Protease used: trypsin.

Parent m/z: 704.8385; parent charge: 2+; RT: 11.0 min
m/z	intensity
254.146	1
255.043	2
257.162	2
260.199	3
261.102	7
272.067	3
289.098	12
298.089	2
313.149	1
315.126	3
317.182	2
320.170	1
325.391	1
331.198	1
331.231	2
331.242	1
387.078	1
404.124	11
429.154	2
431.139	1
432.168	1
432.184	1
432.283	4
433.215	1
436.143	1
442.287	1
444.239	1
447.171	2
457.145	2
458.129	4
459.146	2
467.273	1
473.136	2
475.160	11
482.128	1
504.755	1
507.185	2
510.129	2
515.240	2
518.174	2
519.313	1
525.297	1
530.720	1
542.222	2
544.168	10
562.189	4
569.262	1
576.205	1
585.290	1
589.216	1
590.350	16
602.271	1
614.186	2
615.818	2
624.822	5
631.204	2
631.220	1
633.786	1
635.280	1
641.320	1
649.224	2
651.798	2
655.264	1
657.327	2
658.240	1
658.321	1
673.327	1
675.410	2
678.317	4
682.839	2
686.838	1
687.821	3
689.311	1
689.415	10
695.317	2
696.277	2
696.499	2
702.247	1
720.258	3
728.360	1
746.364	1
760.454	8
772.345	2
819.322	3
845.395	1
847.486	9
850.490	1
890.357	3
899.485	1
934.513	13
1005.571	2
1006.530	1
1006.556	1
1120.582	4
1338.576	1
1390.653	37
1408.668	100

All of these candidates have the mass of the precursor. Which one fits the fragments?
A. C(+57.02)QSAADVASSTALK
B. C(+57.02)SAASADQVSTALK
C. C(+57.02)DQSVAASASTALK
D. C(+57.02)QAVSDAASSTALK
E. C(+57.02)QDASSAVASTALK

(E)

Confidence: 0.99
Peak labels: y2 at 260.199 | y3 at 331.231 | y4 at 432.283 | y5 at 519.313 | y6 at 590.350 | y7 at 689.415 | y8 at 760.454 | y9 at 847.486 | y10 at 934.513 | y11 at 1005.571 | y12 at 1120.582 | y13(2+) at 624.822 | b2 at 289.098 | b3 at 404.124 | b4 at 475.160 | b5 at 562.189 | b6 at 649.224 | b7 at 720.258 | b8 at 819.322 | b9 at 890.357 | y13-H2O(2+) at 615.818 | b2-NH3 at 272.067 | b4-H2O at 457.145 | b4-NH3 at 458.129 | b6-H2O at 631.220 | b7-H2O at 702.247 | a2 at 261.102 | a4 at 447.171 | p at 1408.668 | int(QDA) at 315.126